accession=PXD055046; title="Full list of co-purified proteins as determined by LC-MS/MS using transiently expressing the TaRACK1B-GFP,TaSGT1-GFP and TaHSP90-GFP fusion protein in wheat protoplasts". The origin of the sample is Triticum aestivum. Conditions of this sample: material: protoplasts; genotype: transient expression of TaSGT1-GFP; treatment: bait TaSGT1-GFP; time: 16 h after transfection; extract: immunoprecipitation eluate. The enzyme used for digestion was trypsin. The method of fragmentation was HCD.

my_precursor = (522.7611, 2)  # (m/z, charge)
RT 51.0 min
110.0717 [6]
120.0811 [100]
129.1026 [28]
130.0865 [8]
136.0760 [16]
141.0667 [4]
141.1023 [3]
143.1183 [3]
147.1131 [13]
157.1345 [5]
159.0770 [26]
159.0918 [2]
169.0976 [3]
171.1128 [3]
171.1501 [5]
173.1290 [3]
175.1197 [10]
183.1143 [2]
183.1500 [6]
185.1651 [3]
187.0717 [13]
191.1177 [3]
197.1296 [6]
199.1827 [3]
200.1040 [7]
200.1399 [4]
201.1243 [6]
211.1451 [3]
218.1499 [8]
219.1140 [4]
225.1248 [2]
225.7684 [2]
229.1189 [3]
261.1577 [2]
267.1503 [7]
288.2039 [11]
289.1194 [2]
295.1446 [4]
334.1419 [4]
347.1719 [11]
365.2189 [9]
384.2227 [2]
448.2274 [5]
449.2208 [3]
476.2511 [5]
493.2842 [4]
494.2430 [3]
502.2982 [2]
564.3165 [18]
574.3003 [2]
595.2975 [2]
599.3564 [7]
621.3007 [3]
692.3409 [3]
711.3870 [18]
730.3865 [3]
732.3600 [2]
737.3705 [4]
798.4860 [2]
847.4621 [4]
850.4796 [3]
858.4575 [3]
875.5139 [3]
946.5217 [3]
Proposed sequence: DAFFAQFAK, confident
Modifications: none | Chemical formula: C51H69N11O13 | Calculated monoisotopic mass: 1043.5076 Da | Share of listed intensity explained: 65% | Measured neutral mass: 1043.508 Da | Residues whose order the peaks leave open: D1-A2
Identified fragments: 120.0811 immonium F; 129.1026 y1-18; 130.0865 y1-17; 147.1131 y1; 159.0770 a2; 187.0717 b2; 191.1177 internal-AF-28; 200.1040 internal-AQ; 200.1399 y2-18; 201.1243 y2-17; 218.1499 y2; 219.1140 internal-AF; 267.1503 internal-FF-28; 295.1446 internal-FF; 334.1419 b3; 347.1719 internal-FAQ; 365.2189 y3; 476.2511 y4-17; 493.2842 y4; 494.2430 internal-FFAQ; 564.3165 y5; 711.3870 y6; 858.4575 y7